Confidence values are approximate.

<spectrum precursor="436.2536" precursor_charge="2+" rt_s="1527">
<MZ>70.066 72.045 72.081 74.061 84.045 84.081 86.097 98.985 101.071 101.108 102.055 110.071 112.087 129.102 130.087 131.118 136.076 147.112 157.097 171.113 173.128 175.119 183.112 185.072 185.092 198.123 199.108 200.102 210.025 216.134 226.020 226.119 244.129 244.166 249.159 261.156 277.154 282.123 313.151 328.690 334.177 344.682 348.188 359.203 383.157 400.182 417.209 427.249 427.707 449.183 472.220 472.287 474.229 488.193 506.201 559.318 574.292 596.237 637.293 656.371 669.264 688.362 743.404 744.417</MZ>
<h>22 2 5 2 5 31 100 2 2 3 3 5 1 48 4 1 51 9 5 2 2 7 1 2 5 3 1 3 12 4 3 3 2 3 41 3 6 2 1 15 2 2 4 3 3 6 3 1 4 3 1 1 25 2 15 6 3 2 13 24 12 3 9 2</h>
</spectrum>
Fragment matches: 70.066 (imm P), 84.081 (imm K-NH3), 86.097 (imm L/I), 101.108 (a1), 112.087 (imm R-NH3), 175.119 (y1), 198.123 (b2-H2O), 199.108 (b2-NH3), 216.134 (b2), 328.690 (y6^2), 359.203 (y3), 427.249 (precursor-H2O^2), 472.287 (y4), 559.318 (y5), 656.371 (y6), 743.404 (y7)
Best candidate: KSPSISPR (99%)
Modified residues: none | Elemental formula: C37H66N12O12 | Monoisotopic mass: 870.4923 Da | Error: +0.4 ppm | Bond coverage: 6 of 7 | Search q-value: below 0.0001 | Measured neutral mass: 870.493 Da | Order not shown by the fragments: S6-P7

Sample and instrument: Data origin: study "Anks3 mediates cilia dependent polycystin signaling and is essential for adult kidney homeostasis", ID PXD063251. This sample is of Mus musculus origin. Conditions of this sample: strain: Pkd1 flox/flox; Pax8rtTA; TetOCre; material: primary kidney cell culture; extract: anti-Anks3 immunoprecipitate, 75 kDa gel band. Digest: trypsin. Spectrometer: Q Exactive Plus.